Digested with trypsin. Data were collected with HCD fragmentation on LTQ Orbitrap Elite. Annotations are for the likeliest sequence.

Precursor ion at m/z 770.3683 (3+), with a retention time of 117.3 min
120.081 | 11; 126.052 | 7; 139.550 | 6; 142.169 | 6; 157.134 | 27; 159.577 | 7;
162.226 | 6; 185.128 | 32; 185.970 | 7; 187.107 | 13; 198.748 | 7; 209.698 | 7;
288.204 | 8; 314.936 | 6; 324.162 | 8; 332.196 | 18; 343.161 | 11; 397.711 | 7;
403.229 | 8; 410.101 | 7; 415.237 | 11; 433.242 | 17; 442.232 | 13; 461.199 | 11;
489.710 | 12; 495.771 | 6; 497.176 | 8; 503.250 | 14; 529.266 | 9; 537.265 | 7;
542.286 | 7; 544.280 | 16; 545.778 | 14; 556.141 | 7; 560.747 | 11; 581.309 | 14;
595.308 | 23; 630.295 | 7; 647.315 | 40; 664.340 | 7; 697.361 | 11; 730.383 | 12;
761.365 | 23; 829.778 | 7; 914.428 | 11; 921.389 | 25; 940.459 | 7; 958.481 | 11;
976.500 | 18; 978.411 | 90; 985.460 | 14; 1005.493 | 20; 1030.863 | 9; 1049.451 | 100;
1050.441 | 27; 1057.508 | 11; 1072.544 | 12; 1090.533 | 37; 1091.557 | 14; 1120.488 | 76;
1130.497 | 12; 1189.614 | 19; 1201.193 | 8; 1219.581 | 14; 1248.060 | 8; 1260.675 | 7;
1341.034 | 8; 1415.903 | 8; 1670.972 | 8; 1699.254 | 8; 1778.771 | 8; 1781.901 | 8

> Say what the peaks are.
1049.451 y9, 978.411 y8, 1120.488 y10, 647.315 y5, 1090.533 b9, 185.128 b2, 157.134 a2, 921.389 y7, 595.308 b10(2+), 761.365 y6, 1189.614 b10, 332.196 b3, 976.500 b8, 433.242 b4, 544.280 b5-H2O, 545.778 b9(2+), 187.107 SV internal, 442.232 VK(+100.02)N internal, 730.383 b7-H2O, 489.710 y8(2+), 120.081 immonium F, 343.161 K(+100.02)N internal, 415.237 b4-H2O, 560.747 y10(2+), 461.199 y7(2+), 697.361 y6-CH4SO, 958.481 b8-H2O, 288.204 y2, 324.162 y5(2+), 403.229 y3, 630.295 y5-NH3, 537.265 b9-NH3(2+)

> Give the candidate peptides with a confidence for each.
AIFTESVK(+100.02)NVAAGC(+57.02)NPM(+15.99)DLR
P(correct): 0.99

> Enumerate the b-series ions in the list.
b2, b3, b4, b8, b9 and b10.

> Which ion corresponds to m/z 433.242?
Peak at m/z 433.242, assigned b4: the first 4 residues (AIFT), charge 1+.

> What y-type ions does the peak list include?
y2, y3, y5, y6, y7, y8, y9 and y10.

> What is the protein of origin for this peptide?
Heat shock protein 60, mitochondrial (HSP60, P19882), residues 119 to 138.